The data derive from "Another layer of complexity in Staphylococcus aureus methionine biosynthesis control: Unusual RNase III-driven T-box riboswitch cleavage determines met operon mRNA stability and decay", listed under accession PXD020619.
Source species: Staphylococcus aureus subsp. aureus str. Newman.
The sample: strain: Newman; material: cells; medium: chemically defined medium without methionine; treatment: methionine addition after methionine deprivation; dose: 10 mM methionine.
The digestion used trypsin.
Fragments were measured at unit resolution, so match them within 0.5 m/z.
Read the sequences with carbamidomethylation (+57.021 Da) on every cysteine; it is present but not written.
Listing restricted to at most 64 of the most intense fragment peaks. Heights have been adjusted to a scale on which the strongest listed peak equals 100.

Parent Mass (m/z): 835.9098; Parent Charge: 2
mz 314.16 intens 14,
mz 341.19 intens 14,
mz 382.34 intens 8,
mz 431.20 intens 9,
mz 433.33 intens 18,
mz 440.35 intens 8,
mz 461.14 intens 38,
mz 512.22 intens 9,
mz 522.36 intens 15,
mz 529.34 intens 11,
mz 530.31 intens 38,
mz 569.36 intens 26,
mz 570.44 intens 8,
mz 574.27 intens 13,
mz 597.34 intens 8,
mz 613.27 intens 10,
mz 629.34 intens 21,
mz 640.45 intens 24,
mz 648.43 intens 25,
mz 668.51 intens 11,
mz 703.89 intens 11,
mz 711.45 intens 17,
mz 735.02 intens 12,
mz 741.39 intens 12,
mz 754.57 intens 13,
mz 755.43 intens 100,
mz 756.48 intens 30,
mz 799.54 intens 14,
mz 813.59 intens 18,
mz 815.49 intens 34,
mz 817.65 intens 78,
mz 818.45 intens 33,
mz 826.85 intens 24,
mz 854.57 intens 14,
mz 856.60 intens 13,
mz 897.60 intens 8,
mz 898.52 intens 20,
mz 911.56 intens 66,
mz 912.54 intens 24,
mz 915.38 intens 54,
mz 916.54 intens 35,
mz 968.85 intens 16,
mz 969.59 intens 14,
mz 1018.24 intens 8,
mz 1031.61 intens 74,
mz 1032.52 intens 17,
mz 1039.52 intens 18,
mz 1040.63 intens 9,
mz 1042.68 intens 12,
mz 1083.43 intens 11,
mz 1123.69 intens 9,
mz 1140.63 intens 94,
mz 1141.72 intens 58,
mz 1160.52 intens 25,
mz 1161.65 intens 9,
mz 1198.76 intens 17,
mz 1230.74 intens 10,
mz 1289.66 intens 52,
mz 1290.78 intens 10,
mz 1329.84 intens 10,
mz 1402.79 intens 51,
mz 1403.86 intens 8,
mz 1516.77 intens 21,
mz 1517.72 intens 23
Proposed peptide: R[Label:13C(6)15N(4)]VEYAWTDEELNK[Label:13C(6)15N(2)]
Confidence: 99%
Mods: a heavy SILAC label on R1 and a heavy SILAC label on K13
Molecular formula: C61[13C]12H109N13[15N]6O25
Theoretical neutral mass: 1669.8067 Da
Explained intensity: 38%
Order not fixed by the main ion series: R1-A5
Peak identities:
- 382.34: y3
- 629.34: b5
- 640.45: y5
- 755.43: y6
- 756.48: y6 M+1
- 815.49: b6
- 826.85: parent-H2O^2
- 856.60: y7
- 898.52: b7-H2O
- 1031.61: b8
- 1032.52: b8 M+1
- 1042.68: y8
- 1160.52: b9
- 1161.65: b9 M+1
- 1289.66: b10
- 1290.78: b10 M+1
- 1402.79: b11
- 1403.86: b11 M+1
- 1516.77: b12
- 1517.72: b12 M+1